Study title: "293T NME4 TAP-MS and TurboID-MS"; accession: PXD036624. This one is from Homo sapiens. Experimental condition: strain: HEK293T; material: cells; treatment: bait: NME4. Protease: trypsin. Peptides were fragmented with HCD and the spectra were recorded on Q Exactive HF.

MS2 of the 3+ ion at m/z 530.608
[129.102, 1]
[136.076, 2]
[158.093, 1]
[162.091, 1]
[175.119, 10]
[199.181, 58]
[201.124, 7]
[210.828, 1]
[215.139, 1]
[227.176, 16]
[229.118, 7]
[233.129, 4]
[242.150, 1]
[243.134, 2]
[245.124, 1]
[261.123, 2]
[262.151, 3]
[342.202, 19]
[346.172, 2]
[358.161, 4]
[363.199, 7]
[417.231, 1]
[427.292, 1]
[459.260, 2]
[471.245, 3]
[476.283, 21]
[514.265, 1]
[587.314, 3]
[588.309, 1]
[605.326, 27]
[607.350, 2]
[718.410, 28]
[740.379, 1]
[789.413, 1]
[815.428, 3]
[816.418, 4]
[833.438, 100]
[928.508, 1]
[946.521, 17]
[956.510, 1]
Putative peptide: [Delta:H(2)C(2)]-AYIAYELNSVQHR
Chance of being right: 15%
Alternative assignments: DLESQAGSLVESKAR, 10%
Measured neutral mass: 1588.802 Da
Fragment matches under the best match: 175.12 [y1 +R], 740.38 [y6], 261.12 [b2 +[Delta:H(2)C(2)]-AY], 158.09 [y1-NH3], 233.13 [a2], 136.08 [immonium Y]